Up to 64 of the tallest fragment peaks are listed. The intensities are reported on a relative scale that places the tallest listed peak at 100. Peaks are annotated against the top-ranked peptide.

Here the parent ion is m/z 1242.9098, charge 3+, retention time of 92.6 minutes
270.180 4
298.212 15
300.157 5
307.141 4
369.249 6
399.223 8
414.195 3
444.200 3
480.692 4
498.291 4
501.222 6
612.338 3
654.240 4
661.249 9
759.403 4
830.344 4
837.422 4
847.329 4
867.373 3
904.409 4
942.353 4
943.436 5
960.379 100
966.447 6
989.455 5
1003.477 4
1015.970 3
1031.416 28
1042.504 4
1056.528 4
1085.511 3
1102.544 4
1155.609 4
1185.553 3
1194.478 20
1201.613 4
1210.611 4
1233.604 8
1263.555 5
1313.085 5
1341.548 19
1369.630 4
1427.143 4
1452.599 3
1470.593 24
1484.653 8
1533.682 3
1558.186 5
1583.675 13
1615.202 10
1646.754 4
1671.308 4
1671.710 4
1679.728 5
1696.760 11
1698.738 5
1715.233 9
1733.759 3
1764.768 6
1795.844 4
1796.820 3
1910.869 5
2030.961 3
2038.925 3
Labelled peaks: int VVA (270.180); b3 (298.212); int VAE (300.157); y2 (307.141); b4 (369.249); int VVAE (399.223); int VAEN (414.195); y3 (444.200); y7++ (480.692); b5 (498.291); y4 (501.222); b6 (612.338); int P(+15.99)WC(+57.02)GH (654.240); y5 (661.249); b7 (759.403); y6 (847.329); y7 (960.379); b17++ (966.447); b9 (989.455); b18++ (1015.970); y8 (1031.416); b10-NH3 (1085.511); b10 (1102.544); y9 (1194.478); b11 (1201.613); y20++ (1263.555); y21++ (1313.085); y10 (1341.548); y22++ (1369.630); y23++ (1427.143); y11-H2O (1452.599); y11 (1470.593); y24++ (1484.653); y25++ (1558.186); y12 (1583.675); y26++ (1615.202); b15-NH3 (1671.710); y27++ (1679.728); y13 (1696.760); y28++ (1715.233); y29++ (1764.768); y14 (1795.844); y15 (1910.869); b18 (2030.961); y16 (2038.925)
Call: VVVAENFDDIVNEEDKDVLIEFYAP(+15.99)WC(+57.02)GHC(+57.02)K (confidence 50%); or VVVAENFDDIVNEEDKDVLIEFYAPW(+15.99)C(+57.02)GHC(+57.02)K (confidence 35%)
The peaks do not settle the modification site.
Source protein: Protein disulfide-isomerase A3 (Pdia3, P27773); Residues: 380-410; Taxon: Mus musculus; Precursor neutral mass: 3725.708 Da

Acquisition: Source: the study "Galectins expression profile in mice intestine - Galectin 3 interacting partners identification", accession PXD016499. The sample was taken from Mus musculus. The sample: strain: C57BL/6; material: jejunum enterocytes. The digest was prepared with trypsin. Fragmented by HCD.